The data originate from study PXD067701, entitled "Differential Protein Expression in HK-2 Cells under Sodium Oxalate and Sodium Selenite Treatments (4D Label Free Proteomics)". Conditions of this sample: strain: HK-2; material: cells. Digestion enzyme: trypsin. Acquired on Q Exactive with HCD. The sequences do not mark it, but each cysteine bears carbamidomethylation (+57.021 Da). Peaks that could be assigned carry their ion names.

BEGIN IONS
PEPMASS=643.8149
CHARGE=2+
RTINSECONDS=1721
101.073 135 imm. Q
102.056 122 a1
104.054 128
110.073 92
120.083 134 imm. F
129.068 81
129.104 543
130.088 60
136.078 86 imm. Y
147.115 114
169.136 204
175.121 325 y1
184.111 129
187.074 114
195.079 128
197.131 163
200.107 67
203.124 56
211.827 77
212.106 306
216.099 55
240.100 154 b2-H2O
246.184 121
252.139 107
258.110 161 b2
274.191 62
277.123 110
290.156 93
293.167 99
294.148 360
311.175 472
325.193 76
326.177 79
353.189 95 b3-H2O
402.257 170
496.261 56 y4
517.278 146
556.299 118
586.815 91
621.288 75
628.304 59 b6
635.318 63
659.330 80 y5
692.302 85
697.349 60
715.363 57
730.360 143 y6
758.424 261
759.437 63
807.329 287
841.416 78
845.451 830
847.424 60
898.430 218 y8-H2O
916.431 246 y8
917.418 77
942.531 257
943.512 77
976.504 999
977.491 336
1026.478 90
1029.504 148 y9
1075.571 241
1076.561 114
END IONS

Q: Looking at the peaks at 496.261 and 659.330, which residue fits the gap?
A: gap=163.069; residue=tyrosine (Y); residue mass=163.063

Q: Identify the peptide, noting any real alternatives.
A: EQIADAYSSFR, 0.99

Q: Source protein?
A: Torsin-1A-interacting protein 1 (TOR1AIP1, Q5JTV8), residues 427 to 437.

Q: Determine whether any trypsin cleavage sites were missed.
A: No.